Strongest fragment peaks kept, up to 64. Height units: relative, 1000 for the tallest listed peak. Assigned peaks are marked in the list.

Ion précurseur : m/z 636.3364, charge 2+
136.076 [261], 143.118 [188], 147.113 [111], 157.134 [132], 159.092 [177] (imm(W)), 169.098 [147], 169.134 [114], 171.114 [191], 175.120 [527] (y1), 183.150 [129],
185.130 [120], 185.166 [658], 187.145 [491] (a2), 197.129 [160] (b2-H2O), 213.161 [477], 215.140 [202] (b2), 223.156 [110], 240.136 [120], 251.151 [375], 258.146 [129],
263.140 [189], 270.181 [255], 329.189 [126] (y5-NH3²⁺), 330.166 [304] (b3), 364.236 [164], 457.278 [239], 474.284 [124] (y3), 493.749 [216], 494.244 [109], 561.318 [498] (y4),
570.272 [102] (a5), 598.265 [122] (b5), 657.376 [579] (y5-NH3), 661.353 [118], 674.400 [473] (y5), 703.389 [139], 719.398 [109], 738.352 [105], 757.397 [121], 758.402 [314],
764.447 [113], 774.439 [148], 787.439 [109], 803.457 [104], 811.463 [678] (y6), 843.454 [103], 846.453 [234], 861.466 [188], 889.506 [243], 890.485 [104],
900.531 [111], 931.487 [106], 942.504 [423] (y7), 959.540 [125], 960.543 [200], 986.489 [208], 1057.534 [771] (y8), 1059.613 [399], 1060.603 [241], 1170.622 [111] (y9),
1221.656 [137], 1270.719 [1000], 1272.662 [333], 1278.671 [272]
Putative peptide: TLDMHISWLR, probability 90%
Molecular formula: C57H90N16O15S | Matched intensity: 37% | Species: Streptomyces rimosus

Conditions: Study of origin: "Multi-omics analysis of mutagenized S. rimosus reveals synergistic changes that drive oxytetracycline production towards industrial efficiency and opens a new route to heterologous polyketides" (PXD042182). Sample: Streptomyces rimosus subsp. rimosus. Recorded for this sample: material: cells. Proteins were proteolysed with trypsin. Which instrument? Q Exactive HF. Fragment peaks have been charge-reduced to 1+ wherever their charge could be determined.